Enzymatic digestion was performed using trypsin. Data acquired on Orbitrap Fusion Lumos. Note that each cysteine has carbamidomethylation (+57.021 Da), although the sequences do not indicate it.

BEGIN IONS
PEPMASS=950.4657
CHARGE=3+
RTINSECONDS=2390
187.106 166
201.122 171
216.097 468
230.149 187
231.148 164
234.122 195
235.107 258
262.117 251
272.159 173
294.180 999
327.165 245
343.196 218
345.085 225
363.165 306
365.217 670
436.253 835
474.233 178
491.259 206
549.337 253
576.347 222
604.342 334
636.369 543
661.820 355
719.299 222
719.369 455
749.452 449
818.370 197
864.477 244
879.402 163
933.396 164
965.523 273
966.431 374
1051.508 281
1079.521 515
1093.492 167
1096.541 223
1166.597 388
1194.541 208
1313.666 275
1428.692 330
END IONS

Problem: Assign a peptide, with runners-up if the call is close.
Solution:
* KTNFIDCSLKDVDFSNTDLSLAAFK [99%]

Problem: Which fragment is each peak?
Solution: y2 +FK (294.180), y3 +A (365.217), y4 +A (436.253), y5 +L (549.337), y6 +S (636.369), y7 +L (749.452), y8 +D (864.477), y9 +T (965.523), y11 +SN (1166.597), y12 +F (1313.666), y13 +D (1428.692), b2 +KT (230.149), b4 +NF (491.259), b5 +I (604.342), b6 +D (719.369), b7 +C (879.402), b8 +S (966.431), b9 +L (1079.521), b11 2+ +KD (661.820), b3-NH3 (327.165), b4-NH3 (474.233), a5 (576.347), int. SL (201.122), int. TN (216.097), int. NF-CO (234.122), int. FS (235.107), int. NF (262.117), int. SLA (272.159), int. KDV (343.196), int. TNF (363.165)

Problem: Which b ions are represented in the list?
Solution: b2, b4, b5, b6, b7, b8, b9 and b11.